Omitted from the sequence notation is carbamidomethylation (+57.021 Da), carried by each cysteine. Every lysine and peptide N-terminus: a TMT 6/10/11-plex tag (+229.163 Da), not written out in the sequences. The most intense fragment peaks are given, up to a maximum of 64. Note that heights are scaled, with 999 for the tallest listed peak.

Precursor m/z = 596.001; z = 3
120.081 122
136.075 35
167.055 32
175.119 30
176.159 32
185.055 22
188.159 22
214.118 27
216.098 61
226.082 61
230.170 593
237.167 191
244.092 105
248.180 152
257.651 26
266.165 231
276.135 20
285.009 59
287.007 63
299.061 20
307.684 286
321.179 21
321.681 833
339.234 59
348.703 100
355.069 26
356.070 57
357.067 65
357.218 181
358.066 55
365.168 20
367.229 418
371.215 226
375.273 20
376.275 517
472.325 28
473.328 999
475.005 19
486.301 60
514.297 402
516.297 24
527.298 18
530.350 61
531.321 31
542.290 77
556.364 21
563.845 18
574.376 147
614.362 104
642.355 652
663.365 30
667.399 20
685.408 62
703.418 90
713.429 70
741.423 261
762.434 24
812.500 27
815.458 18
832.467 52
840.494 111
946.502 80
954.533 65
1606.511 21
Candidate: HFQVVNEETPK
Probability: 99%
Alternatives: none found
Modifications: only the fixed ones
Theoretical neutral mass: 1784.9827 Da
Share of listed intensity explained: 78%
Bond coverage: 10 of 10
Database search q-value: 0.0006
Protein match: Rab GTPase-activating protein 1 (RABGAP1, Q9Y3P9)
Cleavage: one end was not made by the enzyme
Order not fixed by the main ion series: none
Fragment matches: 376.275 [y1 +K]; 473.328 [y2 +P]; 237.167 [y2^2]; 574.376 [y3 +T]; 703.418 [y4 +E]; 832.467 [y5 +E]; 946.502 [y6 +N]; 367.229 [b1 +H]; 514.297 [b2 +F]; 257.651 [b2^2]; 642.355 [b3 +Q]; 321.681 [b3^2]; 741.423 [b4 +V]; 371.215 [b4^2]; 840.494 [b5 +V]; 954.533 [b6 +N]; 542.290 [b7^2 +E]; 556.364 [y3-H2O]; 685.408 [y4-H2O]; 339.234 [a1]; 486.301 [a2]; 614.362 [a3]; 713.429 [a4]; 812.500 [a5]; 214.118 [internal VN]; 216.098 [internal NE-CO]; 226.082 [internal NE-H2O]; 244.092 [internal NE]; 276.135 [internal FQ]; 120.081 [immonium F]; 230.170 [whole tag]

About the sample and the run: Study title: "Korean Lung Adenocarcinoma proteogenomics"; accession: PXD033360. The sample originates from Homo sapiens. Peptides were generated by digestion with trypsin. These are HCD spectra acquired on Q Exactive.